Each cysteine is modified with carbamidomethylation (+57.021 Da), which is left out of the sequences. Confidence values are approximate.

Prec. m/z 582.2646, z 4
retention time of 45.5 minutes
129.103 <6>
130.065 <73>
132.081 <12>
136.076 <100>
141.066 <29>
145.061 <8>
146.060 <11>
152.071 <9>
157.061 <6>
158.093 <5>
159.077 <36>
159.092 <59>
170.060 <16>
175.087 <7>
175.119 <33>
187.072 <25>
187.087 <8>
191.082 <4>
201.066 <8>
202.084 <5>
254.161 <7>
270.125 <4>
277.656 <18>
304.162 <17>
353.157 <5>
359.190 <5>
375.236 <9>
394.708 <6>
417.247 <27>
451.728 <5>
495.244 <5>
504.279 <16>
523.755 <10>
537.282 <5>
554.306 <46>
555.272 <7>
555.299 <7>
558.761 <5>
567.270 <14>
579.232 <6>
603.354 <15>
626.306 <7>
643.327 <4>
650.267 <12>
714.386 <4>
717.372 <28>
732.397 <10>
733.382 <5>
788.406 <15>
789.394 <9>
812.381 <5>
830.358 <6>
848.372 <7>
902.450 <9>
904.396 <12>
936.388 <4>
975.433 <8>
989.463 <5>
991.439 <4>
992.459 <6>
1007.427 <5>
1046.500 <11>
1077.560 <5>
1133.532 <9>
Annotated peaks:
- 136.076: Imm-Y
- 145.061: internal SG
- 158.093: y1-NH3+
- 159.077: a2+
- 159.092: Imm-W
- 175.119: y1+
- 187.072: b2+
- 202.084: internal SN
- 254.161: internal PR
- 277.656: y4++
- 304.162: y2+
- 359.190: y5++
- 394.708: y6++
- 417.247: y3+
- 451.728: y7++
- 495.244: y8++
- 523.755: y9++
- 537.282: y4-NH3+
- 554.306: y4+
- 555.272: internal PRWD
- 558.761: y10-NH3++
- 567.270: y10++
- 626.306: internal PRWDA
- 717.372: y5+
- 788.406: y6+
- 902.450: y7+
- 904.396: b7+
- 975.433: b8+
- 1046.500: y9+
- 1133.532: y10+
ID: GEYPRWDAW[Dioxidation]SGSNAYHIER (65%) / GEYPRW[Dioxidation]DAWSGSNAYHIER (20%)
The site of the modification is ambiguous.
From protein: Beta-crystallin A3 (CRYBA1, P05813) | Position in protein: 91-109

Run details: The sample derives from Homo sapiens. Sample details: material: lens fiber cells; extract: urea-insoluble fraction; lens region: cortex. Proteins were subjected to digestion with trypsin. Which instrument and fragmentation? Q Exactive and HCD.